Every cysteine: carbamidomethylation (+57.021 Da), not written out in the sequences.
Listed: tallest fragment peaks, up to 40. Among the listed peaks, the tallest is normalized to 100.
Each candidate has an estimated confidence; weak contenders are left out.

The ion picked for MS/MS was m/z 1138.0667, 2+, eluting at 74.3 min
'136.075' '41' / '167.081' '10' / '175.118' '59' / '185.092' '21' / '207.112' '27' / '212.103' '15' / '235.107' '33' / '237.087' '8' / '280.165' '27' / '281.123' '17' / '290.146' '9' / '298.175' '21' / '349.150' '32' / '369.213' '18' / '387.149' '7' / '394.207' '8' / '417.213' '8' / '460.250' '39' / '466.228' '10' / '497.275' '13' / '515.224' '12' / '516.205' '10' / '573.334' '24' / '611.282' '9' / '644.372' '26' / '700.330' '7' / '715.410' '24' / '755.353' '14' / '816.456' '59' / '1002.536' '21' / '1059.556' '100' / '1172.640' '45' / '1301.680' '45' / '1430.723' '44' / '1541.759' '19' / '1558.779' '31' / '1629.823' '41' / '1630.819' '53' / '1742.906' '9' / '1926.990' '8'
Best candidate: YANPSLAQEELGWTAALGLDR [99%]
Modifications: none | Molecular formula: C101H155N27O33 | Theoretical neutral mass: 2274.1281 Da | Share of listed intensity explained: 93% | Backbone bonds with an ion: 17 of 20 | Source protein: UDP-glucose 4-epimerase (GALE, Q14376) | Taxon: Homo sapiens | Neutral mass: 2274.119 Da | Order not fixed by the main ion series: Y1-A2, P4-S5, G18-L19
Fragment annotation:
- 175.118: y1
- 290.146: y2
- 460.250: y4
- 573.334: y5
- 644.372: y6
- 715.410: y7
- 816.456: y8
- 1002.536: y9
- 1059.556: y10
- 1172.640: y11
- 1301.680: y12
- 1430.723: y13
- 1558.779: y14
- 1629.823: y15
- 1742.906: y16
- 1926.990: y18
- 235.107: b2
- 349.150: b3
- 1541.759: y14-NH3
- 515.224: b5-H2O
- 516.205: b5-NH3
- 700.330: b7-NH3
- 207.112: a2
- 167.081: internal PS-H2O
- 185.092: internal PS
- 212.103: internal NP
- 280.165: internal PSL-H2O
- 298.175: internal PSL
- 369.213: internal PSLA
- 387.149: internal QEE
- 497.275: internal PSLAQ
- 136.075: imm(Y)
- 1630.819: y15 M+1

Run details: Taxon: Homo sapiens. Sample conditions: clinical group: histologically normal; time: adult; material: liver; extract: basic reversed-phase peptide fractionation; method: basic reversed-phase fractionation, LTQ Orbitrap Velos; fraction: 18. Precursor fragmentation: HCD.